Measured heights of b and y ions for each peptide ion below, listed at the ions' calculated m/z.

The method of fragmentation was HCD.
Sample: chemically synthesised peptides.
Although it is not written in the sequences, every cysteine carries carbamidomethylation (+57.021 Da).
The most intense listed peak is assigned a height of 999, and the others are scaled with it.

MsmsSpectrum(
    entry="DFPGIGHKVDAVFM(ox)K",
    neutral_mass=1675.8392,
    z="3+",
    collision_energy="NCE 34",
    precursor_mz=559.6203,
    mz_values=np.array([147.113,263.103,294.148,441.217,477.260,540.285,545.789,574.300,611.322,630.842,659.353,707.879,726.349,825.417,953.512]),
    intensity_values=np.array([437,437,624,437,125,62,125,312,187,125,562,999,187,125,62]),
    ion=["y1","b2","y2","y3","y8^2","y4","y9^2","y10^2","y5","y11^2","y12^2","y13^2","y6","y7","y8"]
)

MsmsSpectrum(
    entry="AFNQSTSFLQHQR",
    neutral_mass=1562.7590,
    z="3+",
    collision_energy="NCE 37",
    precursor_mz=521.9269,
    mz_values=np.array([175.119,219.113,303.178,333.156,341.193,414.727,440.236,458.243,508.767,552.283,568.295,616.313,681.379,828.448,915.480,1016.527,1103.559]),
    intensity_values=np.array([370,380,490,50,120,230,889,160,220,250,999,40,839,619,779,440,709]),
    ion=["y1","b2","y2","b3","y5^2","y6^2","y3","y7^2","y8^2","y9^2","y4","y10^2","y5","y6","y7","y8","y9"]
)

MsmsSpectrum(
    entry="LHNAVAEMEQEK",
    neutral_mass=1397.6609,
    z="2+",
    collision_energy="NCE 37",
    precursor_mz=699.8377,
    mz_values=np.array([147.113,251.150,276.155,365.193,368.193,404.214,436.230,533.257,535.299,606.336,643.296,664.297,735.378,793.340,864.377,866.419,963.445,995.461,1034.482,1148.525]),
    intensity_values=np.array([90,999,80,230,30,100,130,110,50,30,40,140,50,80,180,20,90,20,90,130]),
    ion=["y1","b2","y2","b3","b7^2","y3","b4","y4","b5","b6","y11^2","y5","b7","y6","y7","b8","y8","b9","y9","y10"]
)

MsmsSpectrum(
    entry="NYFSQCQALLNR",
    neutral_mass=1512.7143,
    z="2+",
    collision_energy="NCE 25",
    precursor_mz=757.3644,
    mz_values=np.array([175.119,278.114,289.162,402.246,425.182,501.761,512.214,515.330,545.277,586.367,618.811,640.273,700.343,714.426,800.303,874.456,928.362,999.399,1002.515,1089.547,1112.483,1225.567,1236.615]),
    intensity_values=np.array([210,749,440,539,739,50,90,300,20,290,380,60,100,280,70,559,30,110,320,999,90,80,669]),
    ion=["y1","b2","y2","y3","b3","y8^2","b4","y4","y9^2","y5","y10^2","b5","y11^2","y6","b6","y7","b7","b8","y8","y9","b9","b10","y10"]
)

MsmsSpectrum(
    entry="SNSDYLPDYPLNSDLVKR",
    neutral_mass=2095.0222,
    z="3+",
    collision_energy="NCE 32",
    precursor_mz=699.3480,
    mz_values=np.array([175.119,202.082,289.114,303.214,402.282,404.141,416.238,472.780,515.366,521.306,567.205,602.838,630.393,660.351,680.289,708.878,717.425,765.420,831.468,846.951,904.465,944.552,947.981,1041.605,1204.668,1319.695,1416.748]),
    intensity_values=np.array([140,470,80,60,40,130,20,20,140,480,60,450,70,60,50,999,180,210,360,40,10,200,40,989,170,110,300]),
    ion=["y1","b2","b3","y2","y3","b4","y7^2","y8^2","y4","y9^2","b5","y10^2","y5","y11^2","b6","y12^2","y6","y13^2","y7","y14^2","y15^2","y8","y16^2","y9","y10","y11","y12"]
)

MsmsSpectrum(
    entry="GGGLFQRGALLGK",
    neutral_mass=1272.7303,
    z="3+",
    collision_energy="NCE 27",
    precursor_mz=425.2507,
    mz_values=np.array([115.050,147.113,172.072,204.134,285.156,317.218,357.735,421.764,430.302,495.298,551.840,558.361,580.351,608.862]),
    intensity_values=np.array([90,40,40,130,30,60,50,180,20,999,140,20,370,30]),
    ion=["b2","y1","b3","y2","b4","y3","y7^2","y8^2","y4","y9^2","y10^2","y6","y11^2","y12^2"]
)

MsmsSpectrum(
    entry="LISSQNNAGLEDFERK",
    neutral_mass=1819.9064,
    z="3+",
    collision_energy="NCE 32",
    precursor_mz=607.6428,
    mz_values=np.array([147.113,227.175,290.166,303.214,314.207,432.257,468.743,497.254,529.298,532.772,579.325,589.794,646.815,694.352,710.844,754.360,797.876,823.394,854.418,936.479,993.500,1064.537,1178.580,1292.623]),
    intensity_values=np.array([60,280,20,90,30,40,20,30,10,20,180,30,120,160,110,170,999,210,80,90,400,190,100,110]),
    ion=["y1","b2","y4^2","y2","b3","y3","y7^2","y8^2","b5","y9^2","y4","y10^2","y11^2","y5","y12^2","y13^2","y14^2","y6","y15^2","y7","y8","y9","y10","y11"]
)

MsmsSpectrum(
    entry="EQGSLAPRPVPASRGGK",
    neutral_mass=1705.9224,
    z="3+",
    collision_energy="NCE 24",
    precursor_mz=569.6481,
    mz_values=np.array([258.108,336.693,512.804,518.283,561.331,575.326,596.849,653.391,672.379,696.907,725.418,780.916,868.500]),
    intensity_values=np.array([130,140,20,10,929,20,869,380,210,140,999,20,20]),
    ion=["b2","y7^2","y10^2","b10^2","y11^2","y6","y12^2","y13^2","y7","y14^2","y15^2","b16^2","y9"]
)

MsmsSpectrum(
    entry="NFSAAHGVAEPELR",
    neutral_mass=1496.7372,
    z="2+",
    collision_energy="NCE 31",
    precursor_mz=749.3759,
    mz_values=np.array([175.119,262.119,288.203,349.151,420.188,491.225,504.267,514.298,539.786,575.304,618.820,628.284,643.341,685.305,692.354,714.378,784.374,813.446,855.411,870.468,984.453,1007.527,1078.564,1149.601,1210.549,1236.633,1323.633]),
    intensity_values=np.array([130,300,370,70,60,100,490,470,100,90,270,200,100,120,90,360,130,170,70,999,170,559,250,110,70,170,10]),
    ion=["y1","b2","y2","b3","b4","b5","y9^2","y4","y10^2","y11^2","y12^2","b6","y5","b7","y13^2","y6","b8","y7","b9","y8","b10","y9","y10","y11","b12","y12","b13"]
)

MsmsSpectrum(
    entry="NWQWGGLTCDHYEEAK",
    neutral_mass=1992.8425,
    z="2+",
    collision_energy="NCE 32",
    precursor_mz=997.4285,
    mz_values=np.array([147.113,218.150,301.130,347.193,429.188,476.235,576.735,615.267,639.298,672.289,690.298,776.357,783.338,891.384,1051.415,1152.463,1265.547,1322.568,1379.590,1565.669,1693.728]),
    intensity_values=np.array([120,180,669,120,879,180,90,120,140,70,90,430,120,180,180,400,100,340,999,839,100]),
    ion=["y1","y2","b2","y3","b3","y4","y9^2","b4","y5","b5","y12^2","y6","y13^2","y7","y8","y9","y10","y11","y12","y13","y14"]
)

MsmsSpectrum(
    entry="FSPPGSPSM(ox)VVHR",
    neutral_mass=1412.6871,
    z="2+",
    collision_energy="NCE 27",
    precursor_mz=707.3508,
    mz_values=np.array([175.119,541.774,590.301,633.817,841.435,985.488,1082.541]),
    intensity_values=np.array([10,40,999,30,40,20,70]),
    ion=["y1","y10^2","y11^2","y12^2","y7","y9","y10"]
)

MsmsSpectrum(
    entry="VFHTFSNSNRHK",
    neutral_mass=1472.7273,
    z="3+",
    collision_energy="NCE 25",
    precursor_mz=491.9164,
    mz_values=np.array([147.113,247.144,321.178,384.203,421.715,485.251,495.249,545.773,554.316,595.789,614.302,641.348,664.318,687.837,842.423,989.491]),
    intensity_values=np.array([50,140,20,180,40,40,90,420,20,20,999,30,100,180,20,20]),
    ion=["y1","b2","y5^2","b3","y7^2","b4","y8^2","y9^2","y4","b10^2","y10^2","y5","b11^2","y11^2","y7","y8"]
)

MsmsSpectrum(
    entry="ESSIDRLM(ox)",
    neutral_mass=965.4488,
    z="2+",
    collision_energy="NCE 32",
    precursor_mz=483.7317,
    mz_values=np.array([166.053,217.082,279.137,304.114,332.178,435.238,550.265,663.349,688.326,750.381,801.410,837.413]),
    intensity_values=np.array([150,150,70,30,30,140,999,250,20,470,20,50]),
    ion=["y1","b2","y2","b3","y5^2","y3","y4","y5","b6","y6","b7","y7"]
)

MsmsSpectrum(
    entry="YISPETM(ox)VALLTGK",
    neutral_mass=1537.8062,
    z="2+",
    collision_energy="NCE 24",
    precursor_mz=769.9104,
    mz_values=np.array([147.113,204.134,277.155,305.182,364.187,418.266,531.350,588.321,602.387,631.837,701.456,848.491,949.539,1008.471,1078.581,1121.555,1175.634,1234.639,1262.666,1335.687]),
    intensity_values=np.array([30,70,310,100,240,80,40,889,40,999,40,30,60,10,20,30,400,20,519,20]),
    ion=["y1","y2","b2","y3","b3","y4","y5","y11^2","y6","y12^2","y7","y8","y9","b9","y10","b10","y11","b11","y12","b12"]
)